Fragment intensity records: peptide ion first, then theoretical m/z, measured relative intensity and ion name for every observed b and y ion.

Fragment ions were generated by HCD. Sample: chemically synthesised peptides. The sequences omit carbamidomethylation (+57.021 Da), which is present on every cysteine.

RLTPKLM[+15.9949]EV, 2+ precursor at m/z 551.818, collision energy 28
118.086;8 <y1>
247.129;15 <y2>
270.192;13 <b2>
355.240;8 <b6 2+>
371.240;100 <b3>
394.164;45 <y3>
428.757;58 <b7 2+>
493.279;84 <b8 2+>
507.248;13 <y4>
596.388;92 <b5>
709.472;96 <b6>
732.396;27 <y6>
856.507;13 <b7>

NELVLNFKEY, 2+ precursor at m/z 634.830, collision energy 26
182.081;15 <y1>
244.093;83 <b2>
311.124;6 <y2>
357.177;98 <b3>
407.211;1 <y6 2+>
439.219;25 <y3>
456.245;40 <b4>
513.287;3 <y8 2+>
544.293;4 <b9 2+>
569.329;8 <b5>
577.808;2 <y9 2+>
586.287;17 <y4>
683.372;3 <b6>
700.330;37 <y5>
813.414;100 <y6>
830.441;7 <b7>
912.483;74 <y7>
958.536;2 <b8>
1025.567;58 <y8>
1087.578;12 <b9>
1154.609;1 <y9>

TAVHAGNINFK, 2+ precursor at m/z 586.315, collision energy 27
147.113;13 <y1>
173.092;20 <b2>
272.160;6 <b3>
294.181;11 <y2>
408.224;7 <y3>
409.219;19 <b4>
439.728;2 <b9 2+>
450.738;100 <y8 2+>
480.257;14 <b5>
500.272;35 <y9 2+>
521.308;2 <y4>
535.791;8 <y10 2+>
537.278;4 <b6>
635.351;2 <y5>
651.321;5 <b7>
692.373;29 <y6>
763.410;46 <y7>
764.405;21 <b8>
878.448;11 <b9>
900.469;31 <y8>
999.537;6 <y9>
1025.516;8 <b10>

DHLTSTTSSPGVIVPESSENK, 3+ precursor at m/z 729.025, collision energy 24
127.050;2 <b2 2+>
147.113;5 <y1>
253.093;3 <b2>
261.156;2 <y2>
328.156;2 <b6 2+>
366.177;5 <b3>
395.682;26 <y7 2+>
445.217;8 <y8 2+>
467.225;3 <b4>
542.749;11 <b11 2+>
554.257;2 <b5>
564.262;4 <y5>
592.283;21 <b12 2+>
628.330;23 <y12 2+>
648.825;21 <b13 2+>
655.305;2 <b6>
698.359;6 <b14 2+>
756.352;4 <b7>
790.358;100 <y7>
843.384;5 <b8>
889.426;27 <y8>
930.416;14 <b9>
1002.510;21 <y9>
1084.491;9 <b11>
1158.600;3 <y11>
1183.559;15 <b12>
1255.653;4 <y12>
1296.643;6 <b13>
1395.711;4 <b14>

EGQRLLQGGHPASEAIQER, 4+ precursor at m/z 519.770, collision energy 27
175.119;7 <y1>
187.071;4 <b2>
216.614;3 <y3 2+>
273.156;11 <y4 2+>
304.162;18 <y2>
349.203;2 <b6 2+>
432.220;100 <y3>
498.255;4 <y14 3+>
500.757;10 <y9 2+>
511.259;11 <b15 3+>
538.783;7 <b10 2+>
545.304;34 <y4>
569.286;4 <y10 2+>
584.315;4 <b5>
587.983;7 <y16 3+>
616.341;16 <y5>
626.307;53 <y12 2+>
630.670;8 <y17 3+>
649.677;12 <y18 3+>
666.344;4 <b13 2+>
690.337;45 <y13 2+>
697.399;3 <b6>
730.866;13 <b14 2+>
746.879;5 <y14 2+>
766.384;32 <b15 2+>
832.416;9 <y7>
1000.506;22 <y9>
1076.560;3 <b10>

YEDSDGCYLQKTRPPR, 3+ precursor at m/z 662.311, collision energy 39
175.119;23 <y1>
272.172;6 <y2>
293.113;25 <b2>
313.690;2 <y5 2+>
369.224;57 <y3>
377.738;4 <y6 2+>
408.140;8 <b3>
441.767;9 <y7 2+>
498.309;14 <y8 2+>
525.326;3 <y4>
579.841;21 <y9 2+>
626.373;5 <y5>
659.856;12 <y10 2+>
688.367;100 <y11 2+>
745.880;14 <y12 2+>
754.468;6 <y6>
789.396;40 <y13 2+>
846.910;42 <y14 2+>
882.527;5 <y7>
911.431;16 <y15 2+>
995.611;3 <y8>

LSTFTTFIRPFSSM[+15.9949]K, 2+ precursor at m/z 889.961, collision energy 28
147.113;30 <y1>
294.148;17 <y2>
615.321;27 <y10 2+>
712.333;54 <y6>
739.379;30 <y12 2+>
789.903;50 <y13 2+>
833.419;48 <y14 2+>
868.435;100 <y7>
981.519;34 <y8>
1067.588;51 <b9>
1128.587;46 <y9>
1229.635;60 <y10>
1330.682;48 <y11>
1398.742;17 <b12>

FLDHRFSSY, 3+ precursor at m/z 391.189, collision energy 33
182.081;100 <y1>
261.160;20 <b2>
269.113;18 <y2>
335.177;29 <b5 2+>
376.187;10 <b3>
398.690;23 <y6 2+>
408.711;20 <b6 2+>
452.227;30 <b7 2+>
456.204;14 <y7 2+>
495.743;6 <b8 2+>
512.746;9 <y8 2+>
513.246;6 <b4>
659.315;13 <y5>
669.347;13 <b5>
796.374;15 <y6>
816.415;3 <b6>
903.447;4 <b7>
911.401;9 <y7>

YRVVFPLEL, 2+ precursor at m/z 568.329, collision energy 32
132.102;18 <y1>
261.145;5 <y2>
320.172;3 <b2>
333.192;5 <b5 2+>
374.229;1 <y3>
381.719;18 <b6 2+>
419.240;3 <b3>
438.261;2 <b7 2+>
471.281;8 <y4>
502.782;2 <b8 2+>
518.309;16 <b4>
618.350;3 <y5>
665.377;100 <b5>
762.430;4 <b6>
875.514;63 <b7>
1004.556;27 <b8>

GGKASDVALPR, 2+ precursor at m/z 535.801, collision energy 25
115.050;1 <b2>
175.119;1 <y1>
243.145;22 <b3>
272.172;29 <y2>
314.182;47 <b4>
385.256;14 <y3>
401.214;12 <b5>
456.293;25 <y4>
478.780;32 <y9 2+>
507.291;8 <y10 2+>
516.241;21 <b6>
555.361;38 <y5>
615.310;13 <b7>
670.388;22 <y6>
686.347;8 <b8>
757.420;86 <y7>
799.431;18 <b9>
828.457;100 <y8>

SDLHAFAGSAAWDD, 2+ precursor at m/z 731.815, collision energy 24
134.045;13 <y1>
249.072;30 <y2>
435.151;30 <y3>
453.209;6 <b4>
479.225;13 <b10 2+>
514.743;15 <b11 2+>
524.246;9 <b5>
577.225;6 <y5>
607.783;14 <b12 2+>
671.315;11 <b6>
742.352;14 <b7>
886.405;12 <b9>
957.442;25 <b10>
1028.480;100 <b11>
1214.559;11 <b12>